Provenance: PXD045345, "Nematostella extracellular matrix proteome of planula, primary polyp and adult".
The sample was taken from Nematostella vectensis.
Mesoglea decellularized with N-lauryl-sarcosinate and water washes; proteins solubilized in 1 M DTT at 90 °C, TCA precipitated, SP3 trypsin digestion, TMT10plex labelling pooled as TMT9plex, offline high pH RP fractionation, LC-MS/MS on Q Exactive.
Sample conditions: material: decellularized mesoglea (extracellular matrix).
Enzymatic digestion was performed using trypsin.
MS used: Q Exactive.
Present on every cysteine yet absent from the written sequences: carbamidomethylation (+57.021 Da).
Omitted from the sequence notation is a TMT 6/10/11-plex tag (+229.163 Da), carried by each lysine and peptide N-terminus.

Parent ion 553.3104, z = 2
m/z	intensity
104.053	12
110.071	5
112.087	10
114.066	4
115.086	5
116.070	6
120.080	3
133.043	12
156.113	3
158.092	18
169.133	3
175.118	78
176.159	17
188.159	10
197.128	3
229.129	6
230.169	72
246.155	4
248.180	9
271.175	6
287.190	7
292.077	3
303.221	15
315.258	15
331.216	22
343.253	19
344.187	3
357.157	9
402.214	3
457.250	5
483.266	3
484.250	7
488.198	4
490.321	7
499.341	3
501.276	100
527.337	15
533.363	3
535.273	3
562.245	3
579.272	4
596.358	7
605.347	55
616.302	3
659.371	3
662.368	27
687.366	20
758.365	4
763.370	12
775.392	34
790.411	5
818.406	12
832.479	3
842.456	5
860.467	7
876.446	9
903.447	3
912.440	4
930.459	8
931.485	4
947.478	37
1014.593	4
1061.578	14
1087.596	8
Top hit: TPVCMLR 0.80
Observed mass: 1104.606 Da
Peak annotations:
175.118 → y(1)
579.272 → y(4)
775.392 → y(6)
331.216 → b(1)
527.337 → b(3)
687.366 → b(4)
818.406 → b(5)
931.485 → b(6)
158.092 → y(1)-NH3
271.175 → y(2)-NH3
402.214 → y(3)-NH3
562.245 → y(4)-NH3
758.365 → y(6)-NH3
303.221 → a(1)
499.341 → a(3)
659.371 → a(4)
790.411 → a(5)
357.157 → internal PVC
488.198 → internal PVCM
104.053 → imm. M
112.087 → imm. R-NH3
133.043 → imm. C(cam)
230.169 → intact tag
Probably co-isolated: IFDGPTAR, charge 2, m/z 553.31; its peaks: y(2) 246.155, b(2) 490.321, y(5) 501.276, b(3) 605.347, y(6) 616.302, b(4) 662.368, y(7) 763.370, b(6) 860.467